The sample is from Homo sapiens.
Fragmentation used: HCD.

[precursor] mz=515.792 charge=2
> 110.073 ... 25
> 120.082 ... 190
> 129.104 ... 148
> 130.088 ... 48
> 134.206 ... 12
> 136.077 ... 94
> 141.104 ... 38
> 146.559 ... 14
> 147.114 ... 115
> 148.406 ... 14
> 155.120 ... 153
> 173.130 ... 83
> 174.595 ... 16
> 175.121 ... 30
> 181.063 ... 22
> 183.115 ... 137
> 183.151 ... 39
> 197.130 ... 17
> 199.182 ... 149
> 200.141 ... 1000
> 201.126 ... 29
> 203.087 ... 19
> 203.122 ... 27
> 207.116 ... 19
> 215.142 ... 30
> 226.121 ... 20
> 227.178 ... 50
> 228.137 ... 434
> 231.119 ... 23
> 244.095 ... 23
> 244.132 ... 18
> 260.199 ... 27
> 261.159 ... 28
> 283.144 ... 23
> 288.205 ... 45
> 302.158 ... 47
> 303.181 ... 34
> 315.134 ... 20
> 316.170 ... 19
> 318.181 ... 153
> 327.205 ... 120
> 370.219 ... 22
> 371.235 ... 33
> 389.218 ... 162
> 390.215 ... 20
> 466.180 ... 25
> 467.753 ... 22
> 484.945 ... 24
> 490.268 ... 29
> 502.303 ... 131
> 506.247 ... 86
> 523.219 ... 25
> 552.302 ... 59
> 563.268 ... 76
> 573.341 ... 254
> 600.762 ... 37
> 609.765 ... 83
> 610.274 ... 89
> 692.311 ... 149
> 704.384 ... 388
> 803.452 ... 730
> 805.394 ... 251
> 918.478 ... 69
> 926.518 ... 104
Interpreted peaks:
y1-H2O	129.104
y1-NH3	130.088
y1	147.114
a2	200.141
int MA	203.087
int VM-CO	203.122
b2	228.137
int VM	231.119
y2-NH3	244.132
y2	261.159
int VMA	302.158
int MAI	316.170
y3	318.181
b3	327.205
y4	389.218
y5	502.303
y6	573.341
y7	704.384
y8	803.452
Top candidate: NIVMAIAGNK - firm, 99%
Molecular formula: C44H79N13O13S; Calculated monoisotopic mass: 1029.5641 Da; Species: Homo sapiens